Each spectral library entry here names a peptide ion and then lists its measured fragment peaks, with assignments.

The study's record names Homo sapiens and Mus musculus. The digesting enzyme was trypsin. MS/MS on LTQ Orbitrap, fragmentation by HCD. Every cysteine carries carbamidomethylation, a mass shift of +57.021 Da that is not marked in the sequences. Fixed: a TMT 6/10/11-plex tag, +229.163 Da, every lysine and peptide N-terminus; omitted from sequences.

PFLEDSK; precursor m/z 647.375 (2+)
110.07 33
120.08 8 imm. F
175.12 19
176.16 8
178.35 8
178.35 9
188.16 14
230.17 100 cleaved tag
230.18 10
376.28 31 y1
446.30 14 a2
463.31 43 y2
474.29 21 b2
491.30 10
535.31 11
559.38 7 a3
560.32 16 y3-H2O
563.30 8
578.34 14 y3
587.38 10 b3
606.34 15
675.37 9
693.38 23
694.34 10
707.38 14 y4
716.42 13 b4
763.37 7
781.37 18
788.40 9
806.46 8
820.46 12 y5
831.45 29 b5
893.49 8
967.53 7 y6
1022.53 9
1064.58 14
1118.60 7
1135.62 30
1138.63 10
1139.63 11
Assignment confidence: 0.99

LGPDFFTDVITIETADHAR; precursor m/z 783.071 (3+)
110.07 6 imm. H
120.08 78 imm. F
175.12 19 y1
178.35 13
187.14 16 internal IT-CO
209.10 6 internal HA
215.14 10 internal IT
217.08 7 internal TD
230.17 16 cleaved tag
231.11 10
246.16 6 y2
253.09 5 internal DH
315.26 6 a1
324.13 4 internal ADH
343.25 15 b1
346.14 5
366.19 10 y3-NH3
383.21 68 y3
400.28 13 b2
495.27 6
498.24 6 y4
504.27 5
569.28 7 y5
587.32 5
612.35 100 b4
670.33 23 y6
731.43 11 a5
759.42 85 b5
781.36 7 y7-H2O
799.37 26 y7
878.50 8 a6
906.49 19 b6
912.45 19 y8
985.50 6
996.48 5 y9-NH3
1003.51 6
1013.50 37 y9
1122.56 75 b8
1126.58 14 y10
1221.63 12 b9
Assignment confidence: 0.99

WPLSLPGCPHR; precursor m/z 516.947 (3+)
110.07 34 imm. H
120.08 21
133.04 10 imm. C(cam)
136.08 10
147.08 14
175.12 61 y1
178.35 18
230.17 74 cleaved tag
235.12 15 internal PH
243.16 39
248.18 28
315.11 12 internal PGC
338.20 12
359.15 17
362.17 12 y6^2
376.18 20
376.28 17
388.25 21 a1
392.20 17 y3-NH3
409.23 29 y3
416.25 86 b1
430.29 9
433.30 10
506.79 100
564.28 12
566.33 14
580.33 33
601.37 11
602.37 12
626.28 40 y5
626.39 28 b3
631.85 13
645.85 10
685.42 12 a4
695.41 37 b4-H2O
713.42 42 b4
717.40 17
723.33 89 y6
788.43 22
876.52 12
Assignment confidence: 0.99

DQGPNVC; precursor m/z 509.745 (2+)
116.02 4
133.04 23 imm. C(cam)
155.08 3 internal GP
162.02 28
167.08 7
175.12 4
178.35 6
179.05 79 y1
200.07 3
212.10 12 internal PN
223.13 4
224.10 3
230.17 12 cleaved tag
237.13 3
248.18 3
266.15 14
273.21 3
278.12 10 y2
340.17 3
345.20 24 b1
362.22 5
376.28 5
384.27 3
420.72 3
445.26 11 a2
473.26 34 b2
502.28 9 a3
512.27 5 b3-H2O
513.25 22 b3-NH3
530.28 90 b3
627.33 7 b4
644.36 3
696.35 15
713.38 30 a5
724.35 5 b5-NH3
741.37 100 b5
742.36 11
795.42 3
812.45 13 a6
840.44 5 b6
Assignment confidence: 0.99

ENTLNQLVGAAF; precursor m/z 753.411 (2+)
120.08 13 imm. F
132.08 9
136.08 24
157.10 7 internal VG
166.09 16 y1
178.35 10
186.09 10
226.08 8
228.13 12 internal LN
230.17 34 cleaved tag
237.12 12 y2
240.10 12
243.11 18 internal NQ
301.21 12
344.20 12
353.18 19
376.28 30
401.22 11
414.29 8
465.25 47
473.26 10 b2
505.32 39
521.79 9
529.32 66
546.31 8 a3
556.29 10 b3-H2O
574.30 73 b3
642.40 31
659.39 9 a4
687.39 77 b4
801.43 55 b5
805.46 13
806.47 18
818.46 17
901.49 18 a6
912.46 8 b6-NH3
929.49 100 b6
934.51 8
935.51 14
1042.57 20 b7
Assignment confidence: 0.99